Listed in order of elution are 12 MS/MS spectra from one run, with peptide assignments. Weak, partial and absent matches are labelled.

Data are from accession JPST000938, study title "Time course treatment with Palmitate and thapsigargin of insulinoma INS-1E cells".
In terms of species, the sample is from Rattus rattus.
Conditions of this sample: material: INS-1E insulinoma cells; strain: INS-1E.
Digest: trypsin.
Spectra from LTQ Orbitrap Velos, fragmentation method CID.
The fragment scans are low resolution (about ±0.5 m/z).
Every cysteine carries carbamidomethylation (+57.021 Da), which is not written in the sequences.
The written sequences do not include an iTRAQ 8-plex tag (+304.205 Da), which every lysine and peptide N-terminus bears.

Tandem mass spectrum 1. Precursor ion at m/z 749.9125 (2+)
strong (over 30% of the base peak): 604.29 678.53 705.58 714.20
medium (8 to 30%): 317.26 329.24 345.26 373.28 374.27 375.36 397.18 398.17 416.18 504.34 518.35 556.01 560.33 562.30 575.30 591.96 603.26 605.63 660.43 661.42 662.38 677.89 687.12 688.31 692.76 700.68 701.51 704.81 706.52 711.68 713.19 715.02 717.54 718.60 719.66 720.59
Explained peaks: none made
Ranking: none found

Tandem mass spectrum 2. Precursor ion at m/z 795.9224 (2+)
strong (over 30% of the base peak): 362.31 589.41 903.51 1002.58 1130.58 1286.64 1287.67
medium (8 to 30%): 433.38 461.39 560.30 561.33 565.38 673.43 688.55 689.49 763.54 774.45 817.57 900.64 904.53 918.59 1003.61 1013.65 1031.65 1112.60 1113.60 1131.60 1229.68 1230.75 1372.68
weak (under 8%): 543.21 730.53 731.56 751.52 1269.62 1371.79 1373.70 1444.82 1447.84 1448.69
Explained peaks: none made
Ranking: unknown

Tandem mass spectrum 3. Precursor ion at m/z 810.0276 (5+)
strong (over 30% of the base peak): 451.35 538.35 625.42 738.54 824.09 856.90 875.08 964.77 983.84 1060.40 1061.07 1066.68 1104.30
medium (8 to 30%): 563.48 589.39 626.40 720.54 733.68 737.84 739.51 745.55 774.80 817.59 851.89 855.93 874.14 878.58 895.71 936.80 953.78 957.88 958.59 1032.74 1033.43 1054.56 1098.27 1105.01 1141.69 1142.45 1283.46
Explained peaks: none made
Ranking: unassigned

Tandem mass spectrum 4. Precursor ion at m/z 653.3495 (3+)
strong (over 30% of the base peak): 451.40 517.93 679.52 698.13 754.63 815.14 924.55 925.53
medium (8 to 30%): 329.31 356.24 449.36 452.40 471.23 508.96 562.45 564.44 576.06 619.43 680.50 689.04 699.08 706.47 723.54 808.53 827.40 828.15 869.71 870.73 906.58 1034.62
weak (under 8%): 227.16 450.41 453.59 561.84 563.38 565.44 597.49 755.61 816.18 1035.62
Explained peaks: none made
Ranking: no confident match

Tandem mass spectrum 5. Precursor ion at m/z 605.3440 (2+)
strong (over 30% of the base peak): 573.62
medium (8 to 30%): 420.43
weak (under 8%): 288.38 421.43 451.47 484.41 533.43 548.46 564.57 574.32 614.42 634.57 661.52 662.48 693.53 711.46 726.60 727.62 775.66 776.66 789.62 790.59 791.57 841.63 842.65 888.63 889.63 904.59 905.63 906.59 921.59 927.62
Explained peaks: 548.46 (y4) | 790.59 (y6) | 420.43 (b1) | 662.48 (b3) | 775.66 (b4) | 888.63 (b5) | 421.43 (b1 isotope) | 889.63 (b5 isotope)
Ranking:
1. DLELLM(ox)R (40%)
2. DEIPYLR (25%)

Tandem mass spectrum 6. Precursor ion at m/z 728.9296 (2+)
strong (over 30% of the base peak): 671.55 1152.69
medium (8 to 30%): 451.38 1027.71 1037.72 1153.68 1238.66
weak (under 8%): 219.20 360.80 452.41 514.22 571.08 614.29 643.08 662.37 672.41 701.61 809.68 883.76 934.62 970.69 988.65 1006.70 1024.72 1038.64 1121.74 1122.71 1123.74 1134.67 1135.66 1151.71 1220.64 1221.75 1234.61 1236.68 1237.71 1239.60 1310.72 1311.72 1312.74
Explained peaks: none made
Ranking: no confident match

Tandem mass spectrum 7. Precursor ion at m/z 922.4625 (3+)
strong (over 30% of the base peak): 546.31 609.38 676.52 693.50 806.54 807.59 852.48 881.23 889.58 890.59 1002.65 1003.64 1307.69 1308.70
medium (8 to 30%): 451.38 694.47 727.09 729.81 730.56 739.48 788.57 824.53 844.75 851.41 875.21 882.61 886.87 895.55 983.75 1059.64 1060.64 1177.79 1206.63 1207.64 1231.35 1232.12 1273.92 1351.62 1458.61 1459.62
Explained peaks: 546.31 (y4) | 1206.63 (y11) | 1307.69 (y12) | 1207.64 (y11 isotope) | 1308.70 (y12 isotope)
Ranking:
1. IAPHIVYCSITGYGQTGPM(ox)SHR (40%)

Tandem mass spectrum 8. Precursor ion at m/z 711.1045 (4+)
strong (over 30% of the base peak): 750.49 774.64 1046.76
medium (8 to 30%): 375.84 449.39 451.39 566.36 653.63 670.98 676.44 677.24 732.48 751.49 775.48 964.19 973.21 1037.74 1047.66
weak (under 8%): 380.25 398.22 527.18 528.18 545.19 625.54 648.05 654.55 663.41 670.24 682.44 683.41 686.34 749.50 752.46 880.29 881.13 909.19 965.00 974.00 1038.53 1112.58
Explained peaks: none made
Ranking: no confident match

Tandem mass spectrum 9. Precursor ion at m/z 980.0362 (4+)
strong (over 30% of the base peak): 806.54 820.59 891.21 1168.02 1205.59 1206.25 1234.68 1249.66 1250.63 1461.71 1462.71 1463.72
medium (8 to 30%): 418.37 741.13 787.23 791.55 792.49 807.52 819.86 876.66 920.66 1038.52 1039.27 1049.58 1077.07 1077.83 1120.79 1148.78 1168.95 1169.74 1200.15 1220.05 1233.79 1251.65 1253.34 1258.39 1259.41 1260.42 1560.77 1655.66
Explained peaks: none made
Ranking: none found

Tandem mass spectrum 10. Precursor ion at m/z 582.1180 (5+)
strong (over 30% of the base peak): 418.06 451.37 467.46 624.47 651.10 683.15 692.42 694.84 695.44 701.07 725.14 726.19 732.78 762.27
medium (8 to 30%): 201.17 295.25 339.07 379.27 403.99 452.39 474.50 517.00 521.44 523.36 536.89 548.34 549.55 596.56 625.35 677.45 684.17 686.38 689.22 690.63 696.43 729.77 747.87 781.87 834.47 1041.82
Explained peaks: none made
Ranking: none found

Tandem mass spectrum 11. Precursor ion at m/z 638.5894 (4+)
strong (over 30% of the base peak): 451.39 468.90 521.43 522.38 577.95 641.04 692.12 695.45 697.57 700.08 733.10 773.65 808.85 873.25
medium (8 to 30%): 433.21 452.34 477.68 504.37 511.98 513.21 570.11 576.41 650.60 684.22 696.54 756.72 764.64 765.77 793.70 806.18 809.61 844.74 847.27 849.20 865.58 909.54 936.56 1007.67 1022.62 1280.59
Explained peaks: none made
Ranking: no confident match

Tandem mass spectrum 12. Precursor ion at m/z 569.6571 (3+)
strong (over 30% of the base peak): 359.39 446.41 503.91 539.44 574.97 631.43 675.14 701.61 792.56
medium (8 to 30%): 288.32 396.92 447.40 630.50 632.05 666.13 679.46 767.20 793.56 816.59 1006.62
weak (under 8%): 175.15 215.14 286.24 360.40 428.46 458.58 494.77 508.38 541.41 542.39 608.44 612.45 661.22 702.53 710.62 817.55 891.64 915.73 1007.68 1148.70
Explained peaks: 175.15 (y1) | 288.32 (y2) | 630.50 (y5) | 359.39 (y6++) | 816.59 (y7) | 915.73 (y8) | 458.58 (y8++) | 792.56 (b5) | 396.92 (b5++) | 891.64 (b6) | 446.41 (b6++) | 539.44 (b8++) | 710.62 (b11++) | 767.20 (b12++) | 612.45 (y5-H2O) | 701.61 (b11-H2O++) | 793.56 (b5 isotope) | 817.55 (y7 isotope)
Ranking:
1. EETAGVVSTQLIR (95%)
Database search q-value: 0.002